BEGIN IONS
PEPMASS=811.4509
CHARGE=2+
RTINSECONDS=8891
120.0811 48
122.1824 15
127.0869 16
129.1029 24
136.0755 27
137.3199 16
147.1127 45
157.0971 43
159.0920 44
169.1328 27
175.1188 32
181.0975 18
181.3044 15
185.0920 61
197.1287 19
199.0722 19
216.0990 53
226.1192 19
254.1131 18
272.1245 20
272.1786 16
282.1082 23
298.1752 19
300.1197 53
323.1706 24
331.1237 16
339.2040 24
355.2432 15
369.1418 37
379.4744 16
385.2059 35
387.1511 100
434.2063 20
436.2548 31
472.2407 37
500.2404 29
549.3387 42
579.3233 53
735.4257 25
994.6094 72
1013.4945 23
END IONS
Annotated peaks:
  147.1127 y1
  994.6094 y8
  185.0920 b2
  272.1245 b3
  387.1511 b4
  500.2404 b5
  129.1029 y1-H2O
  254.1131 b3-H2O
  369.1418 b4-H2O
  157.0971 a2
  472.2407 a5
  282.1082 int(PSD-H2O)
  300.1197 int(PSD)
  323.1706 int(QPP)
  339.2040 int(IQP)
  436.2548 int(IQPP)
  549.3387 int(PPQLL)
  159.0920 Imm-W
Plausible peptides:
  SPSDIQPPQLLWLK - 90%
Mods: none
Molecular formula: C76H120N18O21
Calculated monoisotopic mass: 1620.8875 Da
Precursor mass error: -0.2 ppm
Explained intensity: 56%
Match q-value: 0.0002
Protein's organism: Proteus mirabilis
Order taken from the database: S1-P2, P7-L13

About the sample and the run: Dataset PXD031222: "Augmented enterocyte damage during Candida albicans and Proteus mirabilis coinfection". Species listed for the study: Candida albicans and Proteus mirabilis HI4320. Experimental condition: strain: HI4320; medium: KBM cell culture medium; treatment: none (unconditioned medium); time: 5 h. Peptides were produced with trypsin as the protease. The instrument used was Q Exactive HF.